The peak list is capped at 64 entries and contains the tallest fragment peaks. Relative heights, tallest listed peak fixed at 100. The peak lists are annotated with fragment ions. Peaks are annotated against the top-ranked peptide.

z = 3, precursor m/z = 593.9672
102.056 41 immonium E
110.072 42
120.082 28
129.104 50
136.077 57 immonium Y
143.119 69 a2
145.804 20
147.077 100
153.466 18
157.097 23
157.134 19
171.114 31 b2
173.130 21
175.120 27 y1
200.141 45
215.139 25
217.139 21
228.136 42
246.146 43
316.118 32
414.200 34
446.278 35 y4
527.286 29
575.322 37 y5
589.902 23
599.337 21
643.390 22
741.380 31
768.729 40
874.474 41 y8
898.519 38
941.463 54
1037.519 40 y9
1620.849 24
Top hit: GLATDDAVYGEIEALSR (0.90)
Formula: C76H122N20O29; Mass error: +6.2 ppm; Cleavages seen: 6 of 16; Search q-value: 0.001; Species: Acididesulfobacillus acetoxydans; Observed mass: 1778.880 Da; Stretches of unproven order: G1-L2, A3-V8, G10-I12, A14-S16
Another precursor seems to contribute: NIADLVDAEVGA, charge 2, m/z 593.80; its peaks: y2 147.077, b2 228.136, y3 246.146, b4 414.200, b5 527.286, b7 741.380, b9 941.463

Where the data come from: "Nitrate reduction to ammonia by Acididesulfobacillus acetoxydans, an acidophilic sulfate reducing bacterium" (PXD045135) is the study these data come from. The sample is from Acididesulfobacillus acetoxydans. Recorded for this sample: strain: DSM 29876; material: cells; medium: anoxic basal medium with glycerol and yeast extract; time: mid-exponential phase; treatment: nitrate as electron acceptor (20 mM nitrate). Peptides were generated by digestion with trypsin. The measurements used Orbitrap Exploris 480 as the mass spectrometer and HCD for fragmentation.